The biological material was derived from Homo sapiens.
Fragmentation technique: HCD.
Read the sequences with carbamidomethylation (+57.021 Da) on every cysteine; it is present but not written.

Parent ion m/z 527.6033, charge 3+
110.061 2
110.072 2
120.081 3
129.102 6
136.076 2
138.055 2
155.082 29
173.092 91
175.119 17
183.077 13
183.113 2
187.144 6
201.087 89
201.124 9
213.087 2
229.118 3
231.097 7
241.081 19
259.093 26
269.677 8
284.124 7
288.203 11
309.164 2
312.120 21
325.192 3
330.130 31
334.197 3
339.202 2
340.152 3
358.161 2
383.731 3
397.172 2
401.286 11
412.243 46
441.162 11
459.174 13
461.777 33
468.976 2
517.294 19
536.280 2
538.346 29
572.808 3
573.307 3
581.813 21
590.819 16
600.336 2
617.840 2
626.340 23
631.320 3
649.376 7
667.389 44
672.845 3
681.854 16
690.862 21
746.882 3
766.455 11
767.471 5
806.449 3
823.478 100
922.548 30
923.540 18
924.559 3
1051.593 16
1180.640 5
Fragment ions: 175.12: y1 +R | 288.20: y2 +L | 401.29: y3 +L | 538.35: y4 +H | 269.68: y4^2+ | 667.39: y5 +E | 334.20: y5^2+ | 766.46: y6 +V | 383.73: y6^2+ | 823.48: y7 +G | 412.24: y7^2+ | 922.55: y8 +V | 461.78: y8^2+ | 1051.59: y9 +E | 1180.64: y10 +E | 590.82: y10^2+ | 626.34: y11^2+ +A | 690.86: y12^2+ +E | 201.09: b2 +AE | 330.13: b3 +E | 649.38: y5-H2O | 325.19: y5-H2O^2+ | 806.45: y7-NH3 | 517.29: y9-H2O^2+ | 581.81: y10-H2O^2+ | 681.85: y12-H2O^2+ | 183.08: b2-H2O | 312.12: b3-H2O | 173.09: a2 | 201.12: int EV-CO | 229.12: int EV | 231.10: int EE-CO | 241.08: int EE-H2O | 259.09: int EE | 340.15: int EEV-H2O | 358.16: int EEV | 459.17: int EEAE | 110.07: imm H
Top hit: AEEAEEVGVEHLLR (confidence 0.99)
Calculated monoisotopic mass: 1579.7842 Da
Matched intensity: 86%
Source protein: 26S proteasome non-ATPase regulatory subunit 7 (PSMD7, P51665)
Protein positions: 164-177
Precursor neutral mass: 1579.788 Da